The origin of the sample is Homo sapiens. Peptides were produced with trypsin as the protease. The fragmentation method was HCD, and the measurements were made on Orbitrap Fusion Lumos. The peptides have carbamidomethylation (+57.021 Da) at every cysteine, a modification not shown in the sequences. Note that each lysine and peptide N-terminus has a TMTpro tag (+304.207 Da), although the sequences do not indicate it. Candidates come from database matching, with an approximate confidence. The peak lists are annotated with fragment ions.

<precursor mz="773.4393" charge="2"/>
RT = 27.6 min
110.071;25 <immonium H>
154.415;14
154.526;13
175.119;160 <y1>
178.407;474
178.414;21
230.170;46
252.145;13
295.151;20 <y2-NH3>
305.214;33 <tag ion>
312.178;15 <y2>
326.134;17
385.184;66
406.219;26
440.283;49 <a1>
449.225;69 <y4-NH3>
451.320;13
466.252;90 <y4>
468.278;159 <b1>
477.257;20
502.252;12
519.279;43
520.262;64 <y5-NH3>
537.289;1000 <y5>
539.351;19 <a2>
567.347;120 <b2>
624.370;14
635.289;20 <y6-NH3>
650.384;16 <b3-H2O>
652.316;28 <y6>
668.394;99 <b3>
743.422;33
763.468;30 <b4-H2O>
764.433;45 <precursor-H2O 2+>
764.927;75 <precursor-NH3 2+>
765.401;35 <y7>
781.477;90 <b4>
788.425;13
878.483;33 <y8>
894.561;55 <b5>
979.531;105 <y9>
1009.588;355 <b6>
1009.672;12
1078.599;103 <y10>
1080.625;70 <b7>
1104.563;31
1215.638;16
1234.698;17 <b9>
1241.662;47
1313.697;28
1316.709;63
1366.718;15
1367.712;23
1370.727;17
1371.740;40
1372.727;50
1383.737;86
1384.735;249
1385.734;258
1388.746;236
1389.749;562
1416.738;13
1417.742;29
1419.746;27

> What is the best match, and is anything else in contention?
YVTIIDAPGHR (99%)

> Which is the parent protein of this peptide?
Elongation factor 1-alpha 1 (EEF1A1, P68104), residues 86 to 96 (other genes whose proteins hold it: 1).

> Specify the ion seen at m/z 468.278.
Peak m/z 468.278 -> b1: the first residue (Y), charge 1+.